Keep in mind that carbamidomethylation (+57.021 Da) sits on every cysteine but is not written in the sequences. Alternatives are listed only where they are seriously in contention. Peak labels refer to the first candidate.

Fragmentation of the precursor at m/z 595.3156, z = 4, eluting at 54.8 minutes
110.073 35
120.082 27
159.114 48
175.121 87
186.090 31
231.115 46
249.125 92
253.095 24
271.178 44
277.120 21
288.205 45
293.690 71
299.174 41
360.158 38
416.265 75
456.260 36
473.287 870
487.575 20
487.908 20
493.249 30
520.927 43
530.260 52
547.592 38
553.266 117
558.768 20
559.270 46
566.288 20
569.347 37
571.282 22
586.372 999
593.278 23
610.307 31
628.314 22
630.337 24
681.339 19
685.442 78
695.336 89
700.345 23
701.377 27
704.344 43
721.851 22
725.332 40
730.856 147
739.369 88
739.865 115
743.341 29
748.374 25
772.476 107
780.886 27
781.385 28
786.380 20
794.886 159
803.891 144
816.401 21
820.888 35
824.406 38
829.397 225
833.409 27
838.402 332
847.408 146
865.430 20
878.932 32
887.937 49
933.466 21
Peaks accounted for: 175.121 = y1 +R | 288.205 = y2 +L | 416.265 = y3 +Q | 473.287 = y4 +G | 586.372 = y5 +L | 293.690 = y5++ | 685.442 = y6 +V | 772.476 = y7 +S | 701.377 = y18+++ | 277.120 = b2 +EF | 628.314 = b5 +TLH | 743.341 = b6 +D | 704.344 = b11++ | 739.865 = b12++ +A | 803.891 = b13++ +Q | 847.408 = b14++ +S | 271.178 = y2-NH3 | 456.260 = y4-NH3 | 569.347 = y5-NH3 | 360.158 = b3-H2O | 610.307 = b5-H2O | 725.332 = b6-H2O | 566.288 = b9-H2O++ | 695.336 = b11-H2O++ | 730.856 = b12-H2O++ | 794.886 = b13-H2O++ | 838.402 = b14-H2O++ | 887.937 = b15-H2O++ | 249.125 = a2 | 186.090 = GQ internal | 253.095 = HD internal | 299.174 = LGQ internal | 110.073 = immonium H | 120.082 = immonium F
Interpretation: EFTLHDHLREEAQSVLGQLR
Estimated confidence: 99%
Modified residues: none
Theoretical neutral mass: 2377.2139 Da
Precursor mass error: +8.2 ppm
Share of listed intensity explained: 77%
Bonds covered: 12 of 19
Neutral mass: 2377.233 Da

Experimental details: Source species: Homo sapiens. Proteins were cut into peptides with trypsin. Fragmentation mode: HCD.